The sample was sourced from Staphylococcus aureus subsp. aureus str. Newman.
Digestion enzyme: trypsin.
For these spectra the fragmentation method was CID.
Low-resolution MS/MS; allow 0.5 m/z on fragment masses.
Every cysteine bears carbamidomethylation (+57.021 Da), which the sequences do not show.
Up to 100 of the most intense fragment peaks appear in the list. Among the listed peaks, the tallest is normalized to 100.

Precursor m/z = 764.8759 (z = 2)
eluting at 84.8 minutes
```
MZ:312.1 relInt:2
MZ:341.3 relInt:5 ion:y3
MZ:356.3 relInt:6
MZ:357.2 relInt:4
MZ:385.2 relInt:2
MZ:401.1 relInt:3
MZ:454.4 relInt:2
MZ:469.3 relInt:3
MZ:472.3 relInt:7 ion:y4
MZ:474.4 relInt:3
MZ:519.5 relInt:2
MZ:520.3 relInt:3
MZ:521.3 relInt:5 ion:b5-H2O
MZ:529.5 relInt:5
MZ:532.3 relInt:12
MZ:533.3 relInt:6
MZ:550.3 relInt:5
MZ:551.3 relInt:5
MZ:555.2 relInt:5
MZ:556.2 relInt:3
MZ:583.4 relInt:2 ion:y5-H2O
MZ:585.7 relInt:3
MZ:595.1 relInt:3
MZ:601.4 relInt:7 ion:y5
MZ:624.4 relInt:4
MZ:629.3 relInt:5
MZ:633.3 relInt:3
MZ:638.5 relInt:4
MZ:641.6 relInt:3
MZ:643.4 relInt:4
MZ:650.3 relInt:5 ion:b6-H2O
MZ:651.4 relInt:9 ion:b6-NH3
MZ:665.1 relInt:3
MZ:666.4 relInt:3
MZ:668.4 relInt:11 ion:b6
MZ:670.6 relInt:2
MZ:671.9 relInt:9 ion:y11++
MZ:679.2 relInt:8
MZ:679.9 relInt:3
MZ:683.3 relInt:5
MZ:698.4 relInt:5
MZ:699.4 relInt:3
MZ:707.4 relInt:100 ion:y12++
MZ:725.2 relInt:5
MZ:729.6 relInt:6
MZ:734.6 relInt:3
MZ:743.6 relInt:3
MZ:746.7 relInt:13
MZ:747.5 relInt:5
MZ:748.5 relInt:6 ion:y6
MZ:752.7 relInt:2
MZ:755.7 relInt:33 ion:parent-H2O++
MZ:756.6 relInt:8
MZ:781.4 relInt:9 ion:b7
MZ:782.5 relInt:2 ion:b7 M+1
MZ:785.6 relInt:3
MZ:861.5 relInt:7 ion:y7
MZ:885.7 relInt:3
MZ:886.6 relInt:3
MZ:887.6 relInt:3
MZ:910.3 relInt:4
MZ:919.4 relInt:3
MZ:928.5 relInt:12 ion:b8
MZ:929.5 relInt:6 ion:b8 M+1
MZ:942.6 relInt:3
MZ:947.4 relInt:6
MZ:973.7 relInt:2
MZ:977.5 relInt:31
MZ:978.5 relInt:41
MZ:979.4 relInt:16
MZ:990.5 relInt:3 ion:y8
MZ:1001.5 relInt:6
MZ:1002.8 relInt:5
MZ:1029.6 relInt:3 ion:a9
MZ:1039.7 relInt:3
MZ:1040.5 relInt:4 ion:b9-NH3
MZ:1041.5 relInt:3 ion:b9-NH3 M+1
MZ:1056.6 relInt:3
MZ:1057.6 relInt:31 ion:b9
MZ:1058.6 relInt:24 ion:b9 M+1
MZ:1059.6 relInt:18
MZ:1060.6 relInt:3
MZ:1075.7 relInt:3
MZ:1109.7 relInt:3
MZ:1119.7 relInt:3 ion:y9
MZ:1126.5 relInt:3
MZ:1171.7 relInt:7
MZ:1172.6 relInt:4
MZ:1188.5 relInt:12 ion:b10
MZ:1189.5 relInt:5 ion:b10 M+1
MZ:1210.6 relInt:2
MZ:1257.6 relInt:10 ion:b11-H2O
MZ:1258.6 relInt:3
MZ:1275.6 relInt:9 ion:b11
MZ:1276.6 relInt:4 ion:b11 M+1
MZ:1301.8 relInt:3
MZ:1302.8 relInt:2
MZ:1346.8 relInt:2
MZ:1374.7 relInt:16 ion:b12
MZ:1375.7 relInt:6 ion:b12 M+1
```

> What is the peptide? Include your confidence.
1. DAGR[Label:13C(6)15N(4)]EELFEMSVK[Label:13C(6)15N(2)] - 99%